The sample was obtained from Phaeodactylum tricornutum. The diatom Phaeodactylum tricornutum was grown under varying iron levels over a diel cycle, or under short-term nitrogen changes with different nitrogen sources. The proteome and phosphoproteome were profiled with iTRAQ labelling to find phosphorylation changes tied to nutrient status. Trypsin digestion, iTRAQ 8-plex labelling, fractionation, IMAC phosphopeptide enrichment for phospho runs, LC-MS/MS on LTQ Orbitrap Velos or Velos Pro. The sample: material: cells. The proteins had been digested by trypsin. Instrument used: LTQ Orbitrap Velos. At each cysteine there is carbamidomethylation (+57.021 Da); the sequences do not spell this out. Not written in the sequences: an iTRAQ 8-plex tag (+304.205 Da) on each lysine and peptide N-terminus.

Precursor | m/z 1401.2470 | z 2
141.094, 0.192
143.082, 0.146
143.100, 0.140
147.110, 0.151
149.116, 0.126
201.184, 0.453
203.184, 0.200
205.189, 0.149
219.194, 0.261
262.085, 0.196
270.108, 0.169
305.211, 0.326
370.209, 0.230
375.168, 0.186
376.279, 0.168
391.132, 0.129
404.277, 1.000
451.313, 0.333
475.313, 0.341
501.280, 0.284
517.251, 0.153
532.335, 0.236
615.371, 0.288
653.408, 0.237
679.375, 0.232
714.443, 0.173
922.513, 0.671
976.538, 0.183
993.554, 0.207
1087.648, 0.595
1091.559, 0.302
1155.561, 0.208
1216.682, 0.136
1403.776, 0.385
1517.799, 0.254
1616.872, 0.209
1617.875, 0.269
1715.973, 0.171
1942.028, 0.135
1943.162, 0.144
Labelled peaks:
internal PGD 270.108
intact tag 305.211
internal AGM[+15.9949]V 375.168
a1 376.279
b1 404.277
y1 451.313
b2 475.313
b3 532.335
b4-CH4SO 615.371
y3 653.408
b4 679.375
b5-CH4SO 714.443
y6 922.513
b7-CH4SO 976.538
y7 993.554
b8-CH4SO 1091.559
b8 1155.561
Matches:
1. VAGM[+15.9949]VFDDALGAIVEAPGDTTK | probable
Mods: oxidation on M4 | Precursor error: +0.6 ppm | Intensity explained: 51% | Bond coverage: 9 of 21 | Source protein: PDZ domain-containing protein (PHATRDRAFT_39961, B7GA35) | Observed mass: 2800.479 Da | Order taken from the database: V5-D8, A9-E15, P17-D19